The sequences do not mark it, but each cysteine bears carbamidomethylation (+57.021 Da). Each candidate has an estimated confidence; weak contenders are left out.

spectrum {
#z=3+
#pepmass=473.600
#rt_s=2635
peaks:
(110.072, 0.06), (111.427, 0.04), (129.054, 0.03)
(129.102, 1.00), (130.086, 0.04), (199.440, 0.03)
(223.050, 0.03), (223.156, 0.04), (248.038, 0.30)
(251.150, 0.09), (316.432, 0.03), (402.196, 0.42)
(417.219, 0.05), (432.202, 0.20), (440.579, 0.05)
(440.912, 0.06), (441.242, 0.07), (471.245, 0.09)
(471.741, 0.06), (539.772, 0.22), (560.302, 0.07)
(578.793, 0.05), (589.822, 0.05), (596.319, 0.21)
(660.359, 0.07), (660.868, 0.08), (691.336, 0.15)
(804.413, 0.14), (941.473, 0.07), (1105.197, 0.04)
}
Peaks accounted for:
- y3, 432.202
- y4, 560.302
- y5, 691.336
- y6, 804.413
- y7, 941.473
- y7^2, 471.245
- y8^2, 539.772
- y9^2, 596.319
- y10^2, 660.359
- y10^3, 440.579
- imm. H, 110.072
- y10^3 isotope, 440.912
- y10^3 2nd isotope, 441.242
Top candidate: VKLHHIMKPCR
Estimated confidence: high
PTMs: only the fixed ones; Elemental formula: C62H107N21O13S2; Calculated mass: 1417.7799 Da; Share of listed intensity explained: 38%; Cleavages seen: 8 of 10; From protein: Ferritin (NEMVEDRAFT_v1g208427, A7S8I5); Protein's organism: Nematostella vectensis; Observed mass: 1417.778 Da; Residues whose order the peaks leave open: P9-R11

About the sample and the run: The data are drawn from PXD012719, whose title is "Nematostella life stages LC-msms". Taxonomy: Nematostella vectensis. Digestion protease: trypsin. Which instrument and fragmentation? Q Exactive and HCD.